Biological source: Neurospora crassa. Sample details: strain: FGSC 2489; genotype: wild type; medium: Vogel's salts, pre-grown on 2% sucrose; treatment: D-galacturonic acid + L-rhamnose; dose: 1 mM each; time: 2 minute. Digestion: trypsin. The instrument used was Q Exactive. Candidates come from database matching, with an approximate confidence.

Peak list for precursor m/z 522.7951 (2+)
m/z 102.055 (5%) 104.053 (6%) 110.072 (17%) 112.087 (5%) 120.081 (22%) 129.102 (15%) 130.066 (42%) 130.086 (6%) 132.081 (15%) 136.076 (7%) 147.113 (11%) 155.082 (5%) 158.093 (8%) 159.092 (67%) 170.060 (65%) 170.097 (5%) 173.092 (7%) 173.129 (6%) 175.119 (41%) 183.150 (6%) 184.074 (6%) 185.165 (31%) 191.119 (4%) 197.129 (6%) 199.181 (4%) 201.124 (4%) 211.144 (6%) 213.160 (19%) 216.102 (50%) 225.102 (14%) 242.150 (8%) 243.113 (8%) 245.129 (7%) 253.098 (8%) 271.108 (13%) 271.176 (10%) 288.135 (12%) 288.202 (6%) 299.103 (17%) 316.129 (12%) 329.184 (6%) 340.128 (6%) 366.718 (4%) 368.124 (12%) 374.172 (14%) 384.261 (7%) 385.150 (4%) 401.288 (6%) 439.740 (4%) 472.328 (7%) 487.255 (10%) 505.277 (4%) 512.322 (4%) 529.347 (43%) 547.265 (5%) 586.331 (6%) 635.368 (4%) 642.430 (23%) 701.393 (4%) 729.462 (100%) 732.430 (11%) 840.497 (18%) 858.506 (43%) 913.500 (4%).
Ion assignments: y1 +R = 175.119; y2 +L = 288.202; y3 +L = 401.288; y4 +A = 472.328; y5 +G = 529.347; y6 +L = 642.430; y7 +S = 729.462; y8 +E = 858.506; b2 +WE = 316.129; y1-NH3 = 158.093; y2-NH3 = 271.176; y3-NH3 = 384.261; y5-NH3 = 512.322; y8-H2O = 840.497; b3-H2O = 385.150; a2 = 288.135; internal-SL-CO = 173.129; internal-SL = 201.124; internal-LGA = 242.150; internal-SLGA = 329.184; imm E = 102.055; imm R-NH3 = 112.087; imm W = 159.092
Suggested sequence: WESLGALLR (99%)
Mods: none
Molecular formula: C48H77N13O13
Intensity explained: 46%
Backbone bonds with an ion: 8 of 8
Protein: Amidohydrolase-related domain-containing protein (NCU05828, Q7S5L5)
Protein's organism: Neurospora crassa
Neutral mass: 1043.576 Da